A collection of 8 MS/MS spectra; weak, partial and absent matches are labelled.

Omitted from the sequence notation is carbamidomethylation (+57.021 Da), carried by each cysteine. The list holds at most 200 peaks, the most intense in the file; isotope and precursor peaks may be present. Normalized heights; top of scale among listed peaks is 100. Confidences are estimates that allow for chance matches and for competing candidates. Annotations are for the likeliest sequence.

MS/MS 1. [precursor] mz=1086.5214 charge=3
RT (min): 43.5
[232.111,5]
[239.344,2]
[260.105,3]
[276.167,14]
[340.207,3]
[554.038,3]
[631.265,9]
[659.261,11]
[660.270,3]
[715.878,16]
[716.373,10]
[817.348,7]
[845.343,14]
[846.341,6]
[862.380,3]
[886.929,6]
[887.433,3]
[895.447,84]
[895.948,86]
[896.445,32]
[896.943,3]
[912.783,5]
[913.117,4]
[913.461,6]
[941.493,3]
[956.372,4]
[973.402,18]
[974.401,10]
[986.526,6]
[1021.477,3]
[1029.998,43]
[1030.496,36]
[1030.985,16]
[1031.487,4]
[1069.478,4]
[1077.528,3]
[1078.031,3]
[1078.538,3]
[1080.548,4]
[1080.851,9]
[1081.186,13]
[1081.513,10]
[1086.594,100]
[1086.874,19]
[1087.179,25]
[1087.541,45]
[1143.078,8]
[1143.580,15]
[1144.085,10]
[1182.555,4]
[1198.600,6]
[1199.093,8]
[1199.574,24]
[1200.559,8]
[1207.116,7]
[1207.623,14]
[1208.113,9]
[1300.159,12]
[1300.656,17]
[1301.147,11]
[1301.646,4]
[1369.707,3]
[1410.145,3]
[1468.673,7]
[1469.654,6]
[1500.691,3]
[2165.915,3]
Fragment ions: 276.167 is y2 +TR | 986.526 is y9 | 715.878 is y13^2 | 895.447 is y16^2 +PFD | 1029.998 is y19^2 +PGD | 1143.078 is y21^2 +IL | 1207.116 is y22^2 +Q | 1300.159 is y23^2 +W | 260.105 is b2 +CV | 659.261 is b5 +FDH | 845.343 is b6 +W | 973.402 is b7 +Q | 1199.574 is b9 +IL | 1468.673 is b12 +PGD | 886.929 is y16-17^2 | 1021.477 is y19-17^2 | 1077.528 is y20-18^2 | 1198.600 is y22-17^2 | 956.372 is b7-17 | 1069.478 is b8-17 | 1182.555 is b9-17 | 232.111 is a2 | 631.265 is a5 | 817.348 is a6 | 1080.851 is precursor-17^3 | 660.270 is b5 iso1 | 716.373 is y13^2 iso1 | 846.341 is b6 iso1 | 887.433 is y16-17^2 iso1 | 895.948 is y16^2 iso1 | 896.445 is y16^2 iso2 | 896.943 is y16^2 iso3 | 974.401 is b7 iso1 | 1030.496 is y19^2 iso1 | 1078.031 is y20-18^2 iso1 | 1078.538 is y20-18^2 iso2 | 1081.186 is precursor-17^3 iso1 | 1081.513 is precursor-17^3 iso2 | 1143.580 is y21^2 iso1 | 1144.085 is y21^2 iso2 | 1199.093 is y22-17^2 iso1 | 1207.623 is y22^2 iso1 | 1300.656 is y23^2 iso1 | 1301.147 is y23^2 iso2 | 1301.646 is y23^2 iso3
Proposed sequence: CVFDHWQILPGDPFDNSSRPSQVVAETR
Confidence: fairly confident
Other contenders: nothing close
Theoretical neutral mass: 3256.5360 Da; Cleavage: one end was not made by the enzyme

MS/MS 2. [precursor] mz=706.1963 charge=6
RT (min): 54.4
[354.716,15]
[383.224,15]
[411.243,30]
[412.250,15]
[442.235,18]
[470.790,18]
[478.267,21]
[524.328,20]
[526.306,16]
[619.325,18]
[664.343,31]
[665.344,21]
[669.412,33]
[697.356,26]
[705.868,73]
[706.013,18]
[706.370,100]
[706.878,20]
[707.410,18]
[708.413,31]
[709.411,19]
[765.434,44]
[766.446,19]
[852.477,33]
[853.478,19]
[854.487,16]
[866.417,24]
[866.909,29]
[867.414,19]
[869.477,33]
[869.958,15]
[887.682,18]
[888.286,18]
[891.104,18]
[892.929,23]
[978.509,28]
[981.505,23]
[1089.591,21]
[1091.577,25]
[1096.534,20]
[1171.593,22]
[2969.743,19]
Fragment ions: 411.243 is y3 +VHR | 524.328 is y4 +I | 708.413 is y6 +PS | 354.716 is y6^2 | 765.434 is y7 +G | 383.224 is y7^2 | 852.477 is y8 +S | 981.505 is y9 +E | 1096.534 is y10 +D | 866.417 is y15^2 | 478.267 is b4 | 664.343 is b5 +W | 412.250 is y3 iso1 | 665.344 is b5 iso1 | 709.411 is y6 iso1 | 853.478 is y8 iso1 | 854.487 is y8 iso2
Proposed sequence: KYSVWVGGSILASLSTFQQM[+15.9949]WISKQEYDESGPSIVHR with an M+2 precursor
Confidence: leaning
Other contenders: nothing close

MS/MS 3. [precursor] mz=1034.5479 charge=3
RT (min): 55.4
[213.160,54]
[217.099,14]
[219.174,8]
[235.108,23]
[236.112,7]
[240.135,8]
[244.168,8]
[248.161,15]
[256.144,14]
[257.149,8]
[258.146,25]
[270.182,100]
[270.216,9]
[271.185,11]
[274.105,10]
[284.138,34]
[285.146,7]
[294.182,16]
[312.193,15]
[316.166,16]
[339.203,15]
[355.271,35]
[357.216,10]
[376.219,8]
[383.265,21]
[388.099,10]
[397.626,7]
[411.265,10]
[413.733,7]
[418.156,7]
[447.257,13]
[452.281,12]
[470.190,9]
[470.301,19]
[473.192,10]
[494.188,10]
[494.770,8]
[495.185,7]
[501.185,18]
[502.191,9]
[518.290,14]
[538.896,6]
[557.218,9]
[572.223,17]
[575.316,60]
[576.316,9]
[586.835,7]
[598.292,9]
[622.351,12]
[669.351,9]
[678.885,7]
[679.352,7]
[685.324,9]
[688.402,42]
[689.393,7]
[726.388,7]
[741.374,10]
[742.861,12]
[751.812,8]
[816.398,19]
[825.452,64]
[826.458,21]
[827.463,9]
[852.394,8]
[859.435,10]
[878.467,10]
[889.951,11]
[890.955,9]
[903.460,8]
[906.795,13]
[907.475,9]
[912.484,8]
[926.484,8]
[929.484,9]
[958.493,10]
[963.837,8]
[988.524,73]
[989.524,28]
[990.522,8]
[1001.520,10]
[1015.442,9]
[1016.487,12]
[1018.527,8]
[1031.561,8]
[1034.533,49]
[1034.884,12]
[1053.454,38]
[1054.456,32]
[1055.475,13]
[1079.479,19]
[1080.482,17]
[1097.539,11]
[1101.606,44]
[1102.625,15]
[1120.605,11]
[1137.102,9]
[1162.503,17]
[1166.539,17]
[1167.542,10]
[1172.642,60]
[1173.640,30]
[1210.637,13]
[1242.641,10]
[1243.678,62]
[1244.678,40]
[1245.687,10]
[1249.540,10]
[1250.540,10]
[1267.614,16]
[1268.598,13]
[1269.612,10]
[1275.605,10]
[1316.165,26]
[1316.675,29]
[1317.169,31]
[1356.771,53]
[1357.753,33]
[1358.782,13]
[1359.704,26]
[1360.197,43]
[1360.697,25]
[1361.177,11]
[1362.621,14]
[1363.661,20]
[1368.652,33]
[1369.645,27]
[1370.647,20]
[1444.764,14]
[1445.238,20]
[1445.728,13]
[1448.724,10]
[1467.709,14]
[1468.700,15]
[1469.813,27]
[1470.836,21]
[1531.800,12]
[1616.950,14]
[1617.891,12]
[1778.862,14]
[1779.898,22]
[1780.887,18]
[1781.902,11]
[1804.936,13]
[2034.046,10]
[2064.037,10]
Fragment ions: 248.161 is y2 +TK | 376.219 is y4 +GA | 447.257 is y5 +A | 518.290 is y6 +A | 575.316 is y7 +G | 688.402 is y8 +L | 825.452 is y9 +H | 988.524 is y10 +Y | 494.770 is y10^2 | 1101.606 is y11 +I | 1172.642 is y12 +A | 586.835 is y12^2 | 1243.678 is y13 +A | 622.351 is y13^2 | 1356.771 is y14 +L | 678.885 is y14^2 | 2034.046 is y19 | 1316.165 is y24^2 | 1359.704 is y25^2 +S | 1444.764 is y27^2 +GI | 213.160 is b2 +VL | 270.182 is b3 +G | 383.265 is b4 +I | 470.301 is b5 +S | 742.861 is b13^2 | 816.398 is b14^2 +F | 929.484 is b16^2 +IL | 1137.102 is y21-17^2 | 452.281 is b5-18 | 1120.605 is b11-18 | 1467.709 is b13-17 | 355.271 is a4 | 240.135 is int GIS-18 | 258.146 is int GIS | 418.156 is int ACW | 470.190 is int PDEQ | 494.188 is int CWF | 271.185 is b3 iso1 | 576.316 is y7 iso1 | 826.458 is y9 iso1 | 827.463 is y9 iso2 | 989.524 is y10 iso1 | 990.522 is y10 iso2 | 1173.640 is y12 iso1 | 1244.678 is y13 iso1 | 1245.687 is y13 iso2 | 1316.675 is y24^2 iso1 | 1317.169 is y24^2 iso2 | 1360.197 is y25^2 iso1 | 1360.697 is y25^2 iso2 | 1468.700 is b13-17 iso1
Proposed sequence: VLGISPDEQKACWFILAAIYHLGAAGATK with an M+1 precursor
Confidence: confident
Other contenders: nothing close
Theoretical neutral mass: 3099.6216 Da

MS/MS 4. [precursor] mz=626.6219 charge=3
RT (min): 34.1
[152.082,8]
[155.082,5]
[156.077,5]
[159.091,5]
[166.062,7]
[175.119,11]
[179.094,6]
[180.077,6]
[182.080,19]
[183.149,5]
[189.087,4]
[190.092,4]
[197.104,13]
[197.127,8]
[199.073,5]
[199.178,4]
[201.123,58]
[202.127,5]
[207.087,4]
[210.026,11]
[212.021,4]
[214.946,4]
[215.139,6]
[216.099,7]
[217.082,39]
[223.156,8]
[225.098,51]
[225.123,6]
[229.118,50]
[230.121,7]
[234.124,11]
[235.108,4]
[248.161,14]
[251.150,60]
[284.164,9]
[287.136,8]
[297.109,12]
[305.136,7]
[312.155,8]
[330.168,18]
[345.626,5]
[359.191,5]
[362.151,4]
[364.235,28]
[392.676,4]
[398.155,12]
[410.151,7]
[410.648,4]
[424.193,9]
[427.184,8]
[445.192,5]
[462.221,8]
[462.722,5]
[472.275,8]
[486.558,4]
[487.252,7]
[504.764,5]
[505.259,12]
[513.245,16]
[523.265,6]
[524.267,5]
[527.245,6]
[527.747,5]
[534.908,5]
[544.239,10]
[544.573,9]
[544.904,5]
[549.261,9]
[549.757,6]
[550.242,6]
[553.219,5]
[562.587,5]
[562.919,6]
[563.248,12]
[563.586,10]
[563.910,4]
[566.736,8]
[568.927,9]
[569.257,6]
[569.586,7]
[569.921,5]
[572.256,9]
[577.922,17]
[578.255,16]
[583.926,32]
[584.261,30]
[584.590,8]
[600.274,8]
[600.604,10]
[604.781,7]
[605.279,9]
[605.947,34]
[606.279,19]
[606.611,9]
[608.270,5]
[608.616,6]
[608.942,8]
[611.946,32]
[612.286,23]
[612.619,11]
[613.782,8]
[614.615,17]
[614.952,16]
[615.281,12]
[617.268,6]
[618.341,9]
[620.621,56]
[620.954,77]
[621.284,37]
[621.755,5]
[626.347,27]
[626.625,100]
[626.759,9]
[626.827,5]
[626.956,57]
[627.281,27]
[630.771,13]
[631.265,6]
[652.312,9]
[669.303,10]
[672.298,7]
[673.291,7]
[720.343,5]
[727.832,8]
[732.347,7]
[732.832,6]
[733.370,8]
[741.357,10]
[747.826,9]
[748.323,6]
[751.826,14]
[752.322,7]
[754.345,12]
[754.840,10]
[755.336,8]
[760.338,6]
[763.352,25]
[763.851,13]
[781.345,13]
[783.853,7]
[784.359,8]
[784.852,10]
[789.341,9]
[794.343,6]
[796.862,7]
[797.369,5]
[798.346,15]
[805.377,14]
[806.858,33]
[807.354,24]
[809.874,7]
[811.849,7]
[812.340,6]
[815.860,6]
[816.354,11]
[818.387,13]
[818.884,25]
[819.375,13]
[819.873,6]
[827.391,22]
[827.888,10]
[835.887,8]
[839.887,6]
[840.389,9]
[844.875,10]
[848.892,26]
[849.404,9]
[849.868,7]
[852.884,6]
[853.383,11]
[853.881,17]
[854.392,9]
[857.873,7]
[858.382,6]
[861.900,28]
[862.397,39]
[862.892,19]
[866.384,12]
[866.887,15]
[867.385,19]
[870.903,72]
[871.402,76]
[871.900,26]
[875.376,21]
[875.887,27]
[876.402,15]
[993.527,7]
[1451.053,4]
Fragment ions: 248.161 is y2 +TK | 505.259 is y4 +EQ | 618.341 is y5 +L | 549.261 is y9^2 | 613.782 is y10^2 +E | 727.832 is y12^2 +VE | 763.352 is y13^2 +A | 827.391 is y14^2 +Q | 870.903 is y15^2 +S | 225.098 is b2 +HS | 424.193 is b4 +QA | 523.265 is b5 +V | 652.312 is b6 +E | 781.345 is b7 +E | 566.736 is b10^2 +LAE[+37.9469] | 630.771 is b11^2 +Q | 751.826 is b13^2 +LE | 815.860 is b14^2 +Q | 866.384 is b15^2 +T | 359.191 is y3-17 | 487.252 is y4-18 | 604.781 is y10-18^2 | 605.279 is y10-17^2 | 669.303 is y11-18^2 | 754.345 is y13-18^2 | 818.387 is y14-18^2 | 818.884 is y14-17^2 | 861.900 is y15-18^2 | 862.397 is y15-17^2 | 207.087 is b2-18 | 621.755 is b11-18^2 | 806.858 is b14-18^2 | 857.873 is b15-17^2 | 197.104 is a2 | 620.621 is precursor-18^3 | 620.954 is precursor-17^3 | 626.625 is precursor^3 | 287.136 is int SQA | 549.757 is y9^2 iso1 | 621.284 is precursor-17^3 iso1 | 626.956 is precursor^3 iso1 | 752.322 is b13^2 iso1 | 754.840 is y13-18^2 iso1 | 755.336 is y13-18^2 iso2 | 763.851 is y13^2 iso1 | 807.354 is b14-18^2 iso1 | 827.888 is y14^2 iso1 | 858.382 is b15-17^2 iso1 | 862.892 is y15-17^2 iso1 | 866.887 is b15^2 iso1 | 867.385 is b15^2 iso2 | 871.402 is y15^2 iso1 | 871.900 is y15^2 iso2
Proposed sequence: HSQAVEELAEQLEQTK plus a calcium ion in place of two protons (+37.947 Da), site not determined
Confidence: fairly confident
Other contenders: nothing close

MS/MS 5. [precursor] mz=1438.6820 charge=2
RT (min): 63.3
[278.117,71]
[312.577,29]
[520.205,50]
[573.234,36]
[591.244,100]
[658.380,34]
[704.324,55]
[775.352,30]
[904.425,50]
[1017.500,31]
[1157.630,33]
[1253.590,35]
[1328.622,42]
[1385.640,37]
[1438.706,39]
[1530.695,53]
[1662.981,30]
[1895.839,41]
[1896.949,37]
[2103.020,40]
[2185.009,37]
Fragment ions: 278.117 is y2 +MQ | 1530.695 is y13 | 520.205 is b5 | 591.244 is b6 +A | 704.324 is b7 +I | 775.352 is b8 +A | 1017.500 is b10 +EL | 2185.009 is b20 | 573.234 is b6-18 | 1328.622 is b13-18
Proposed sequence: AAFDDAIAELDTLSEESYKDSTLIMQ
Confidence: fairly confident
Other contenders: nothing close
Theoretical neutral mass: 2875.3321 Da; Cleavage: one end was not made by the enzyme

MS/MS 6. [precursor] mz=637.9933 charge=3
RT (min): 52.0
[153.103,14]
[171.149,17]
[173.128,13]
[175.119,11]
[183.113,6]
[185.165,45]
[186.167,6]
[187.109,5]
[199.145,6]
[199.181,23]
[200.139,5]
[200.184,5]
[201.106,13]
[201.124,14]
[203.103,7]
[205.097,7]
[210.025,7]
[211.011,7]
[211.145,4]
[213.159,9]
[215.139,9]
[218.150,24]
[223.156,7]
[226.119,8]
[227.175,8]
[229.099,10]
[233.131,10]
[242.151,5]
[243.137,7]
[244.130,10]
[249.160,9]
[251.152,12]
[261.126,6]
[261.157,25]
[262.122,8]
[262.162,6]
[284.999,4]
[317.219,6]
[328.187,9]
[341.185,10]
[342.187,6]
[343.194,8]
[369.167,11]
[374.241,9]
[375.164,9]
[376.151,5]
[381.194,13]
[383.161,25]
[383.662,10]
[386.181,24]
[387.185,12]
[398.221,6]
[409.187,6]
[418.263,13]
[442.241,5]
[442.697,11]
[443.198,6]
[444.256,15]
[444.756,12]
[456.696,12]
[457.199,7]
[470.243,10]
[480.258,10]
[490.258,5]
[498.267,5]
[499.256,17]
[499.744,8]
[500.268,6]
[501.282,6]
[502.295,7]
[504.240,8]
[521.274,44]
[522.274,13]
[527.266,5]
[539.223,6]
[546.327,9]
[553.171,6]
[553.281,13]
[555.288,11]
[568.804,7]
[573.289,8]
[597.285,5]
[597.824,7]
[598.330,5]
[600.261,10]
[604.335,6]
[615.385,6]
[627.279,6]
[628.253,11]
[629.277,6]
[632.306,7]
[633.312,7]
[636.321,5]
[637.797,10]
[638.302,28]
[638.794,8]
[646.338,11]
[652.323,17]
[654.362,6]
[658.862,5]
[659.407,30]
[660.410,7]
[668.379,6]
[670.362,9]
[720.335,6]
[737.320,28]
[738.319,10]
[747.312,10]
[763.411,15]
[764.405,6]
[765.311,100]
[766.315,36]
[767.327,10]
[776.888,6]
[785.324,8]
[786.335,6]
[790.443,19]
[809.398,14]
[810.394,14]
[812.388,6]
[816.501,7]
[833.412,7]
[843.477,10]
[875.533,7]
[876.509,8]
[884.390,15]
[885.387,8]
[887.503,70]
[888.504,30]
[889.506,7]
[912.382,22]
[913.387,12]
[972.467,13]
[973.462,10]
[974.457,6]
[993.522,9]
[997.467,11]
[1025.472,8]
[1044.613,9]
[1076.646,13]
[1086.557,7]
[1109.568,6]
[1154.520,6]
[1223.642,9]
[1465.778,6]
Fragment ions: 218.150 is y2 +AK | 317.219 is y3 +V | 418.263 is y4 +T | 546.327 is y5 +Q | 659.407 is y6 +L | 790.443 is y7 +M | 887.503 is y8 +P | 444.256 is y8^2 | 213.159 is b2 +VL | 328.187 is b3 +D | 628.253 is b5 +FE[+23.9581] | 765.311 is b6 +H | 383.161 is b6^2 | 912.382 is b7 +F | 456.696 is b7^2 | 1025.472 is b8 +L | 627.279 is b10^2 +PM | 200.139 is y2-18 | 201.124 is y2-17 | 747.312 is b6-18 | 504.240 is b8-18^2 | 185.165 is a2 | 600.261 is a5 | 737.320 is a6 | 884.390 is a7 | 997.467 is a8 | 632.306 is precursor-17^3 | 342.187 is int LPM | 398.221 is int HFL | 470.243 is int PMLQ | 670.362 is int PMLQTV | 186.167 is a2 iso1 | 383.662 is b6^2 iso1 | 444.756 is y8^2 iso1 | 457.199 is b7^2 iso1 | 660.410 is y6 iso1 | 738.319 is a6 iso1 | 766.315 is b6 iso1 | 885.387 is a7 iso1 | 888.504 is y8 iso1 | 889.506 is y8 iso2 | 913.387 is b7 iso1
Proposed sequence: VLDFEHFLPMLQTVAK plus an aluminium ion in place of three protons (+23.958 Da), site not determined
Confidence: fairly confident
Other contenders: nothing close

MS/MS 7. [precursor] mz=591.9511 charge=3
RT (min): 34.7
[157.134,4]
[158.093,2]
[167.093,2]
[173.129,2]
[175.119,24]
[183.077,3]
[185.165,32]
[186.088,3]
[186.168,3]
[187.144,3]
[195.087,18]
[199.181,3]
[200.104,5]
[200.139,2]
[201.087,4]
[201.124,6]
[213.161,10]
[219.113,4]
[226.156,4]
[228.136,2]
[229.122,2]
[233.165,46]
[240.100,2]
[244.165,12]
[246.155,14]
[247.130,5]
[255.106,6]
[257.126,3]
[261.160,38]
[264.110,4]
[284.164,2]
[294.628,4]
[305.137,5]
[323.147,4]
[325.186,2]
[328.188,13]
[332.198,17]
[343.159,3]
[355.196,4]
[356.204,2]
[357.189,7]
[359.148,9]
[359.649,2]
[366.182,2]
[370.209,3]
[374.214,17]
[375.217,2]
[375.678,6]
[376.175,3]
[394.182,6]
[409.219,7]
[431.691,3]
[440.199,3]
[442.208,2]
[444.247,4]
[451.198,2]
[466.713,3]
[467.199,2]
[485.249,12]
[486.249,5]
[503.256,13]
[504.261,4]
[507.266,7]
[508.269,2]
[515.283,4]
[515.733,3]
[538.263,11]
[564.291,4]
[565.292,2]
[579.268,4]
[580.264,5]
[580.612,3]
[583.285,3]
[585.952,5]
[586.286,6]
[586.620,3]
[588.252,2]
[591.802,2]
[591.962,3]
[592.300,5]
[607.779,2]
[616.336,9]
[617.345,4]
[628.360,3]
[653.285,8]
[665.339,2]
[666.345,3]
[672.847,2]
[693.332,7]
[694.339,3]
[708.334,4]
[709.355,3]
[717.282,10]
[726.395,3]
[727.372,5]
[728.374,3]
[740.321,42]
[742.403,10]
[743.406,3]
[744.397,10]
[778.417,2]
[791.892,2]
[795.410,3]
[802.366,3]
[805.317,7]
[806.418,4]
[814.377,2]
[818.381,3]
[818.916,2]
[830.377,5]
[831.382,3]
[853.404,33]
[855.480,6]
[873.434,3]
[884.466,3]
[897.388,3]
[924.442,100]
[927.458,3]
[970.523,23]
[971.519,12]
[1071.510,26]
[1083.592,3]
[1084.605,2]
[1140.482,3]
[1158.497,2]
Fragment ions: 175.119 is y1 +R | 246.155 is y2 +A | 374.214 is y3 +Q | 503.256 is y4 +E | 616.336 is y5 +L | 744.397 is y6 +Q | 873.434 is y7 +E | 195.087 is b2 +HG | 323.147 is b3 +Q | 394.182 is b4 +A | 507.266 is b5 +L | 564.291 is b6 +G | 717.282 is b7 +E[+23.9581] | 359.148 is b7^2 | 830.377 is b8 +L | 515.733 is b10^2 +AE | 1158.497 is b11 +Q | 158.093 is y1-17 | 356.204 is y3-18 | 357.189 is y3-17 | 485.249 is y4-18 | 726.395 is y6-18 | 727.372 is y6-17 | 927.458 is y8-17 | 305.137 is b3-18 | 376.175 is b4-18 | 442.208 is b9-18^2 | 1140.482 is b11-18 | 167.093 is a2 | 585.952 is precursor-18^3 | 586.286 is precursor-17^3 | 257.126 is int GQA | 370.209 is int GQAL | 359.649 is b7^2 iso1 | 375.217 is y3 iso1 | 486.249 is y4-18 iso1 | 504.261 is y4 iso1 | 508.269 is b5 iso1 | 565.292 is b6 iso1 | 586.620 is precursor-17^3 iso1 | 617.345 is y5 iso1 | 728.374 is y6-17 iso1 | 831.382 is b8 iso1
Proposed sequence: HGQALGELAEQLEQAR, carrying an aluminium ion in place of three protons (+23.958 Da) at an undetermined site
Confidence: fairly confident
Other contenders: nothing close

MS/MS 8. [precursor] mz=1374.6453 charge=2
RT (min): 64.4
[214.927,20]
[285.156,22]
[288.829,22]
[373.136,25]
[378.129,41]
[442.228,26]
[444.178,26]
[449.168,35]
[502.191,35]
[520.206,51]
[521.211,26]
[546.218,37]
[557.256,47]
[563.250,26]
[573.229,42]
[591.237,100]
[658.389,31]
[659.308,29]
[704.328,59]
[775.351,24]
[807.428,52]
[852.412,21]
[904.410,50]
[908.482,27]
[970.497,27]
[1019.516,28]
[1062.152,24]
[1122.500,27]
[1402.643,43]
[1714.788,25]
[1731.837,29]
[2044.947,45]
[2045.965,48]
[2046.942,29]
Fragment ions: 807.428 is y7 | 970.497 is y8 +Y | 1402.643 is y12 | 2044.947 is y18 | 520.206 is b5 | 591.237 is b6 +A | 704.328 is b7 +I | 775.351 is b8 +A | 904.410 is b9 +E | 1714.788 is y15-17 | 502.191 is b5-18 | 573.229 is b6-18 | 563.250 is a6 | 378.129 is int FDD | 449.168 is int AFDD | 521.211 is b5 iso1 | 2045.965 is y18 iso1
Proposed sequence: AAFDDAIAELDTLSEESYKDSTLIM
Confidence: fairly confident
Other contenders: nothing close
Theoretical neutral mass: 2747.2735 Da; Cleavage: one end was not made by the enzyme

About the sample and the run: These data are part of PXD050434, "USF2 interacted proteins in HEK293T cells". The sample was taken from Homo sapiens. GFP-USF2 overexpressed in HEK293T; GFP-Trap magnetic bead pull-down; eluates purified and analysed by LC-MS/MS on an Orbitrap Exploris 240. Digest: trypsin. The spectra come from Orbitrap Exploris 240, and fragmentation was by HCD.